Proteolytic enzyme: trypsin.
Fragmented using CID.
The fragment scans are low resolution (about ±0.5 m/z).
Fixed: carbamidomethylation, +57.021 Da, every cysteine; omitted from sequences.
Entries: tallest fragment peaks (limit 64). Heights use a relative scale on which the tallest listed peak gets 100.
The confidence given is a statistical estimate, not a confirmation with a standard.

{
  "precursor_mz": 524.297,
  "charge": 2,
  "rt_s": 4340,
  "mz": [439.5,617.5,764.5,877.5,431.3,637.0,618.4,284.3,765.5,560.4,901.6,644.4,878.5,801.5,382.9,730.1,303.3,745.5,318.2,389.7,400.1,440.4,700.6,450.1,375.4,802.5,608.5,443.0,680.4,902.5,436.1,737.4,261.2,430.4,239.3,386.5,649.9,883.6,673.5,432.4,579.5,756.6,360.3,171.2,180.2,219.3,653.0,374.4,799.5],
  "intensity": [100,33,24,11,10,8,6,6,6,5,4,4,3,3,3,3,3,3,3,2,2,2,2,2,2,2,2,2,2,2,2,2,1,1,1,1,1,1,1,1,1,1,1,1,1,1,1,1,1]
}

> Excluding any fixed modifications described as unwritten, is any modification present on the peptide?
Yes, this peptide has oxidation on M4.

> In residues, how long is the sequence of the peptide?
Length: 11 residues.

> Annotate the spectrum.
- 303.3: y3
- 560.4: y6
- 617.5: y7
- 764.5: y8
- 382.9: y8 2+
- 877.5: y9
- 439.5: y9 2+
- 284.3: b3
- 431.3: b4
- 644.4: b7
- 745.5: b8
- 901.6: b10
- 432.4: b4 isotope
- 618.4: y7 isotope
- 765.5: y8 isotope
- 878.5: y9 isotope
- 902.5: b10 isotope

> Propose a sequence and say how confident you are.
  GILM[Oxidation]GGVTGVK (0.99)

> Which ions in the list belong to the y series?
y3, y6, y7, y8 and y9.

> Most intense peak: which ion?
m/z 439.5 is assigned as y9 2+, that is, the last 9 residues (LMGGVTGVK), charge 2+.

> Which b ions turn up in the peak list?
b3, b4, b7, b8 and b10.

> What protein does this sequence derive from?
Alanine dehydrogenase (B9G79_06870, A0A1Z3N754, Bdellovibrio bacteriovorus), residues 157 to 167 (not unique: other genes encoding it, 1).